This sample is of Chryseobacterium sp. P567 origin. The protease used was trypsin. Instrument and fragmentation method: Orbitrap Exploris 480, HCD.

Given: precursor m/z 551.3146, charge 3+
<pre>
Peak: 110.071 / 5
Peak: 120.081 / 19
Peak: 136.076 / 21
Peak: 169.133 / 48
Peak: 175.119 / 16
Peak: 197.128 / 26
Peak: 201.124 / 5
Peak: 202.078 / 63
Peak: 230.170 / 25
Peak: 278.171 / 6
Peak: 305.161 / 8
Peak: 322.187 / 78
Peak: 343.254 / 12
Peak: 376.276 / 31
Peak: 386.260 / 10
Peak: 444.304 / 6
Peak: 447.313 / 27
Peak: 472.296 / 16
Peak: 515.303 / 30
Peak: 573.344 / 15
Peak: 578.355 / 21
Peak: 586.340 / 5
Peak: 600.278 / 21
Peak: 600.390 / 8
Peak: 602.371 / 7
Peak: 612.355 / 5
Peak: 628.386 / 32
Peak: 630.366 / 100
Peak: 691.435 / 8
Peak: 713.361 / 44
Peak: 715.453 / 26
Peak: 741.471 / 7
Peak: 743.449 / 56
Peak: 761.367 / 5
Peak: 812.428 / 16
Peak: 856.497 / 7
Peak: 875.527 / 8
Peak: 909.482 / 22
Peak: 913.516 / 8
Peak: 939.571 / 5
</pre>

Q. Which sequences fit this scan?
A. (+229.16)-LETGLPVIYDFR
Assignment confidence: fairly high
Other contenders: (+229.16)-IETGLPVIYDFR (very low)
Leucine and isoleucine cannot be told apart here.

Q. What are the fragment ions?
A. 120.081 -> F immonium; 136.076 -> Y immonium; 169.133 -> int. PV-CO; 175.119 -> y1; 197.128 -> int. PV; 230.170 -> intact tag; 305.161 -> y2-NH3; 322.187 -> y2; 343.254 -> b1; 444.304 -> a2; 472.296 -> b2; 573.344 -> b3; 600.278 -> y4; 602.371 -> a4; 612.355 -> b4-H2O; 630.366 -> b4; 713.361 -> y5; 715.453 -> a5; 743.449 -> b5; 812.428 -> y6; 909.482 -> y7; 939.571 -> b7
Probable second peptide in the scan: (+229.16)-DLGILDGVTTNPSLMAK(+229.16) [z=4] - 376.276 -> y1; 447.313 -> y2; 515.303 -> b3; 578.355 -> y3; 628.386 -> b4; 691.435 -> y4; 741.471 -> b5; 856.497 -> b6; 875.527 -> y6; 913.516 -> b7